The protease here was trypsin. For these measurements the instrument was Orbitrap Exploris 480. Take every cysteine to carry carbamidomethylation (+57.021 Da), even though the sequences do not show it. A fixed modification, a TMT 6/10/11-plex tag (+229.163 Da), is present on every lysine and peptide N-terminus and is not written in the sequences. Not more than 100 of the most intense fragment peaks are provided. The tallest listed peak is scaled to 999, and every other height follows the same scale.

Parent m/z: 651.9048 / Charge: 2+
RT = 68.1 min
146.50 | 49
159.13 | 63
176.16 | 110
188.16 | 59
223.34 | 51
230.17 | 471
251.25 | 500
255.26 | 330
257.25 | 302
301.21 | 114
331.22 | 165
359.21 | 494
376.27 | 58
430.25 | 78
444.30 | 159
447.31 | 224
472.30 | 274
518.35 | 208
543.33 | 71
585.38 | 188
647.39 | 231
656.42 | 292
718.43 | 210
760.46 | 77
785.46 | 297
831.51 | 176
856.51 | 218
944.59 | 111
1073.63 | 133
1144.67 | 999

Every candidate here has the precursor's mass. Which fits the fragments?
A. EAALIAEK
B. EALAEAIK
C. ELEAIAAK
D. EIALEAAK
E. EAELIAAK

Answer: D, EIALEAAK.

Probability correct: 99%
Peak annotations: whole tag 230.17, a1+ 331.22, b1+ 359.21, a2+ 444.30, y2+ 447.31, b2+ 472.30, y3+ 518.35, b3+ 543.33, y4+ 647.39, b4+ 656.42, b5+ 785.46, y6+ 831.51, b6+ 856.51, y7+ 944.59